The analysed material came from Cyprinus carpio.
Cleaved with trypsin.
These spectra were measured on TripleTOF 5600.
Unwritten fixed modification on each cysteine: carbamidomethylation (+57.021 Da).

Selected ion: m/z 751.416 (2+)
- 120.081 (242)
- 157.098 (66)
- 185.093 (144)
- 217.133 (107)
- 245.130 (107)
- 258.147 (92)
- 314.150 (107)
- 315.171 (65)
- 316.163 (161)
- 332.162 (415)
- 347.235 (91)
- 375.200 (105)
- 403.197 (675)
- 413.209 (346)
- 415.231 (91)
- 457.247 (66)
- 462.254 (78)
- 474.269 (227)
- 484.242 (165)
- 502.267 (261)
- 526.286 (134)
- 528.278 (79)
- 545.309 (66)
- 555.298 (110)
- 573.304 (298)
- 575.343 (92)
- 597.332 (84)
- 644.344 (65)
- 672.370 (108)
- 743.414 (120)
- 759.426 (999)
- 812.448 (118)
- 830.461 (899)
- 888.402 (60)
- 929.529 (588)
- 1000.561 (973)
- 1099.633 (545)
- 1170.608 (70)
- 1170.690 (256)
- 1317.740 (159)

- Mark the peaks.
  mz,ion
347.235,y3
462.254,y4
575.343,y5
759.426,y7
830.461,y8
929.529,y9
1000.561,y10
1099.633,y11
1170.690,y12
1317.740,y13
185.093,b2
332.162,b3
403.197,b4
502.267,b5
573.304,b6
672.370,b7
743.414,b8
812.448,y8-H2O
314.150,b3-H2O
555.298,b6-H2O
157.098,a2
375.200,a4
474.269,a5
545.309,a6
217.133,internal PF-CO
245.130,internal PF
526.286,internal PSLDL
120.081,imm F

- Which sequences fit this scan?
  SPFAVAVAPSLDLSK
How sure: 0.99
Other contenders: -

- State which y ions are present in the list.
  y3, y4, y5, y7, y8, y9, y10, y11, y12 and y13.

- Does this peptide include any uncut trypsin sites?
  No, none.

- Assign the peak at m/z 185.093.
  Peak m/z 185.093 -> b2: the first 2 residues (SP), charge 1+.